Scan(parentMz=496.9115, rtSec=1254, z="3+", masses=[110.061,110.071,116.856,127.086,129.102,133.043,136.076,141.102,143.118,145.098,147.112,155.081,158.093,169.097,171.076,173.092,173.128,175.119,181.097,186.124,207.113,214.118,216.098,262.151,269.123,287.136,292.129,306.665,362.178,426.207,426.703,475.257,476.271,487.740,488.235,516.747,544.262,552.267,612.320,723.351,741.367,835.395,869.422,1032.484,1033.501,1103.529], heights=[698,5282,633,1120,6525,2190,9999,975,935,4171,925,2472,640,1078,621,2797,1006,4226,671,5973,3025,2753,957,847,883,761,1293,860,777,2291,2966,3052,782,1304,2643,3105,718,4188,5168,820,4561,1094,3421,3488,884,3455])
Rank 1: ATNVAYQEHNVSR (confidence 0.99)
Chemical formula: C62H97N21O22
Theoretical neutral mass: 1487.7117 Da
Bonds covered: 10 of 12
Protein: Uncharacterized protein (DPMN_027140, A0A9D4LU75)
Position in protein: 8-20
Species: Dreissena polymorpha
Fragment annotation: y1 at 175.12; y2 at 262.15; y4 at 475.26; y5 at 612.32; y5++ at 306.67; y6 at 741.37; y7 at 869.42; y8 at 1032.48; y8++ at 516.75; y9 at 1103.53; y9++ at 552.27; b2 at 173.09; b3 at 287.14; y1-NH3 at 158.09; y6-H2O at 723.35; y6-H2O++ at 362.18; y7-H2O++ at 426.21; y7-NH3++ at 426.70; b2-H2O at 155.08; b3-H2O at 269.12; a2 at 145.10; NV-CO internal at 186.12; NV internal at 214.12; TN internal at 216.10; YQ internal at 292.13; imm. H at 110.07; imm. Y at 136.08

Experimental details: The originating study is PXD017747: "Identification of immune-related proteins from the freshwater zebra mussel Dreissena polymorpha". Taxon: Dreissena polymorpha. enzyme=trypsin. Recorded on Q Exactive HF.